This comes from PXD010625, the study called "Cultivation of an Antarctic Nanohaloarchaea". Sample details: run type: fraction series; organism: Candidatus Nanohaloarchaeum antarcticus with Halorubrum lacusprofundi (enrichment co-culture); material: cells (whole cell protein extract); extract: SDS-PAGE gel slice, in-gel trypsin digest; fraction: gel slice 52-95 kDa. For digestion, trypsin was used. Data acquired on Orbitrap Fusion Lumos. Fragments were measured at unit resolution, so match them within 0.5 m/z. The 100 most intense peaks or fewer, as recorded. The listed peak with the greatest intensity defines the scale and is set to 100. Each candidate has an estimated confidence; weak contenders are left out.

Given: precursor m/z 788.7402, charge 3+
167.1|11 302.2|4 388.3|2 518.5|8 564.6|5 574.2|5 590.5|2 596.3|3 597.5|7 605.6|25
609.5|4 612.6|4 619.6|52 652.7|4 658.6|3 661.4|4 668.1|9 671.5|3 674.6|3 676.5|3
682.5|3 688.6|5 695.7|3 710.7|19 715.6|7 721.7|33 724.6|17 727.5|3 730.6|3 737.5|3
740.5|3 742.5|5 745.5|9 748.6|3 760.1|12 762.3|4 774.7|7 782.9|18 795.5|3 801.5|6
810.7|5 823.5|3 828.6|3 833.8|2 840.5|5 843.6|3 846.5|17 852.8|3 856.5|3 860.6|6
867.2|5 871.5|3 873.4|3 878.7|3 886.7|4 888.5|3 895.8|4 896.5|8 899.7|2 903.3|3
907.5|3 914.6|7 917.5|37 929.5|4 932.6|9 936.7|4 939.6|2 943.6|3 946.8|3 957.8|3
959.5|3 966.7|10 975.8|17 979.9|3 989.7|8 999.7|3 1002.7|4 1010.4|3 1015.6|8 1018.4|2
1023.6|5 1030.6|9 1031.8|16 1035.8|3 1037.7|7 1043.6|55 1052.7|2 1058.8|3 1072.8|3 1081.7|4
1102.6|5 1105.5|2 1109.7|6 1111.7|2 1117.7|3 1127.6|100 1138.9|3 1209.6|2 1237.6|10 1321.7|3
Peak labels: 302.2 b3+, 388.3 y4+, 619.6 b10++, 661.4 y12++, 668.1 b11++, 721.7 y19+++, 724.6 b12++, 745.5 y7+, 760.1 b13++ or y20+++, 846.5 y8+, 860.6 y15++, 914.6 b8+, 917.5 y9+, 966.7 y17-H2O++, 975.8 y17++, 1030.6 y10+, 1031.8 y18++, 1043.6 b9+, 1081.7 y19++, 1127.6 y11+, 1237.6 b10+, 1321.7 y12+
Call: SDVLTERLEH(cam)PIATGNWVGGR (confidence 0.90)
Formula: C102H162N32O33; Monoisotopic mass: 2363.1982 Da; Precursor error: +0.2 ppm; Bond coverage: 12 of 20; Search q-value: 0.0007; Observed mass: 2363.199 Da; Stretches of unproven order: S1-D2, T5-E6, R7-L8, G15-W17, V18-R21